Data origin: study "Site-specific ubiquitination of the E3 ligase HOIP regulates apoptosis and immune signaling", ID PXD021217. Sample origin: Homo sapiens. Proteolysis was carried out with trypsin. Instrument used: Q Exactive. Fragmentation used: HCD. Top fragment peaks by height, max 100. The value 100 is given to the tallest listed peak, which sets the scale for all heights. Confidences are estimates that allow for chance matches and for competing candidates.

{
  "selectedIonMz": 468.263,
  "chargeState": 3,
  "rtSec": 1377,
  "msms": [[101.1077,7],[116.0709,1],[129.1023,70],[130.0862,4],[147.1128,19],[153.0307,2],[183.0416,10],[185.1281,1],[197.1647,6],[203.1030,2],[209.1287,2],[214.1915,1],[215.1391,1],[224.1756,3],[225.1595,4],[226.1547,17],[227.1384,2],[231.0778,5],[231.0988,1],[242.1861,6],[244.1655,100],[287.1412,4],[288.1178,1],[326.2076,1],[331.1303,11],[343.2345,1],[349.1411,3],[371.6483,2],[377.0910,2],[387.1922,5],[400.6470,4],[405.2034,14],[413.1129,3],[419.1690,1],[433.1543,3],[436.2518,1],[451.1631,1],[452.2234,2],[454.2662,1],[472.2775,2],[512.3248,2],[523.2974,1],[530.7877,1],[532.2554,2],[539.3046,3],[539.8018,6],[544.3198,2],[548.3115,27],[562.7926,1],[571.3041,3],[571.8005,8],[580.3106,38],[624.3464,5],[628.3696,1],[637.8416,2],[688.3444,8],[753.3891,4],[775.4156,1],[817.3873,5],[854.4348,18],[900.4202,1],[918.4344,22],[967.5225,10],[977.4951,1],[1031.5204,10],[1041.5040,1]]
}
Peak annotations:
y2: 244.1655
y1-H2O: 129.1023
b10(2+): 580.3106
y1: 147.1128
y2-H2O: 226.1547
b10-NH3(2+): 571.8005
a1: 101.1077
b2: 242.1861
y1-NH3: 130.0862
b2-NH3: 225.1595
b10-H2O(2+): 571.3041
b2-H2O: 224.1756
y11(2+): 637.8416
y2-NH3: 227.1384
internal-LM[Oxidation]RD: 532.2554
b4: 472.2775
internal-TE-CO: 203.1030
b6: 628.3696
b3: 343.2345
y6: 775.4156
internal-TE: 231.0988
a2: 214.1915
b3-NH3: 326.2076
b4-H2O: 454.2662
internal-LT: 215.1391
internal-TEG: 288.1178
internal-M[Oxidation]RD: 419.1690
Peptide call: KLTEGVLM[Oxidation]RDPK
Reliability: 99%
PTMs: oxidation on M8; Molecular formula: C60H107N17O19S; Theoretical neutral mass: 1401.7650 Da; Share of listed intensity explained: 59%; Bonds covered: 7 of 11; Protein: E3 ubiquitin-protein ligase RNF31 (RNF31, Q96EP0); Protein positions: 784-795; Organism: Homo sapiens